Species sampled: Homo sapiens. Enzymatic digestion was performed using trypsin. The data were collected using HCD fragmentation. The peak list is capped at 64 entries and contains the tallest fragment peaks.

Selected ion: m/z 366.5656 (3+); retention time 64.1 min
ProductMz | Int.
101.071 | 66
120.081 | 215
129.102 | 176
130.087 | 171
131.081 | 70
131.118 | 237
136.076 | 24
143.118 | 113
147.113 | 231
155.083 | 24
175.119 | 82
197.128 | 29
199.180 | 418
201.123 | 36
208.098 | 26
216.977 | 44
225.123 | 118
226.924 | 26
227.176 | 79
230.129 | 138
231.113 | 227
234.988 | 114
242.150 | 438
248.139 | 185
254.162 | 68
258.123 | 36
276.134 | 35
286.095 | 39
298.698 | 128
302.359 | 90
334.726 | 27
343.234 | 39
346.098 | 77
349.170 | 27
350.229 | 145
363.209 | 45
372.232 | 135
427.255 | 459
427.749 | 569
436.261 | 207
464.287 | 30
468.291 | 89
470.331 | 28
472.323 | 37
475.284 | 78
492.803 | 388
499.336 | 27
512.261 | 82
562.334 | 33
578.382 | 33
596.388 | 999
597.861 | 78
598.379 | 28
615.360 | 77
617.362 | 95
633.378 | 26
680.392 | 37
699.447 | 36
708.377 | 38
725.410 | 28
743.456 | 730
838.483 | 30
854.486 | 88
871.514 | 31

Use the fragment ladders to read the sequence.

The precursor ion (m/z 366.5656, charge 3+) has a neutral mass of 1096.675 Da.

Reading from the C-terminal end, the y series starts at water plus a proton (19.018):
y1 147.113: +128.095 = K
y3 343.234: +196.121 = a gap, perhaps P + V
y4 499.336: +156.102 = R
y5 596.388: +97.052 = P
y6 743.456: +147.068 = F
y7 871.514: +128.058 = Q
Difference between MH+ and the last y ion: 226.17 = maybe L/I + L/I

Reading, N- to C-terminus: <gap 226.17>QFPR<gap 196.121>K (unresolved stretches are given as masses).

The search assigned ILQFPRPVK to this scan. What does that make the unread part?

226.17 = IL (calculated 226.168)
196.121 = PV (calculated 196.121)
The peptide's calculated mass is 1096.676 Da.

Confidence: 99%
Annotated peaks: 596.39 -> y5 | 743.46 -> y6 | 427.75 -> y7-NH3²⁺ | 242.15 -> internal-LQ | 199.18 -> a2 | 492.80 -> y8²⁺ | 147.11 -> y1 | 120.08 -> imm. F | 436.26 -> y7²⁺ | 248.14 -> internal-QF-CO | 129.10 -> y1-H2O | 130.09 -> y1-NH3 | 372.23 -> y6²⁺ | 298.70 -> y5²⁺ | 854.49 -> y7-NH3 | 227.18 -> b2 | 254.16 -> internal-PR | 101.07 -> imm. Q | 343.23 -> y3 | 276.13 -> internal-QF | 871.51 -> y7 | 197.13 -> internal-PV | 499.34 -> y4